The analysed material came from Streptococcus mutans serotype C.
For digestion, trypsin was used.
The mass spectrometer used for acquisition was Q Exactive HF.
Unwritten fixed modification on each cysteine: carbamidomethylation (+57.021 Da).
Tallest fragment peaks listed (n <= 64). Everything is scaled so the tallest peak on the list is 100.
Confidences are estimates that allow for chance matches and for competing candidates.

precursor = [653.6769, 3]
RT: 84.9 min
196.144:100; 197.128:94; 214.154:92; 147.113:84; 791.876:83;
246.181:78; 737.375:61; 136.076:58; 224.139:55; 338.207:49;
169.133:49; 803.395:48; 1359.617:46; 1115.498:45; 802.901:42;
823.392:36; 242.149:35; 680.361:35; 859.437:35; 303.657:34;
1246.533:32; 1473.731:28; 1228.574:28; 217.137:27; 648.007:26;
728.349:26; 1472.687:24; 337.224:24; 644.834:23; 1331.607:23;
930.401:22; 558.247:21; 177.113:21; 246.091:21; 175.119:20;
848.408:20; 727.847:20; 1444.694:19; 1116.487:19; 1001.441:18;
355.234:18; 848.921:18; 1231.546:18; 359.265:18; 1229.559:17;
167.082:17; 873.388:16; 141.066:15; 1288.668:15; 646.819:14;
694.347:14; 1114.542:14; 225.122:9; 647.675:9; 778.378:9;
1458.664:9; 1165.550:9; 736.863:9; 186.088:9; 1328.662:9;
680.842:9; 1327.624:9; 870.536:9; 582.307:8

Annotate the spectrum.
147.113 → y1
246.181 → y2
359.265 → y3
1288.668 → y10
644.834 → y10²⁺
680.361 → y11²⁺
1473.731 → y12
737.375 → y12²⁺
802.901 → y13²⁺
859.437 → y14²⁺
242.149 → b2
355.234 → b3
1472.687 → b12
736.863 → b12²⁺
224.139 → b2-H2O
225.122 → b2-NH3
337.224 → b3-H2O
338.207 → b3-NH3
582.307 → b5-H2O
646.819 → b11-NH3²⁺
727.847 → b12-H2O²⁺
728.349 → b12-NH3²⁺
791.876 → b13-H2O²⁺
848.408 → b14-H2O²⁺
848.921 → b14-NH3²⁺
214.154 → a2
1444.694 → a12
647.675 → precursor-H2O³⁺
648.007 → precursor-NH3³⁺
186.088 → internal NA
246.091 → internal MN
136.076 → Imm-Y

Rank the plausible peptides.
QLLMNAGFDRYYQIVK - 99%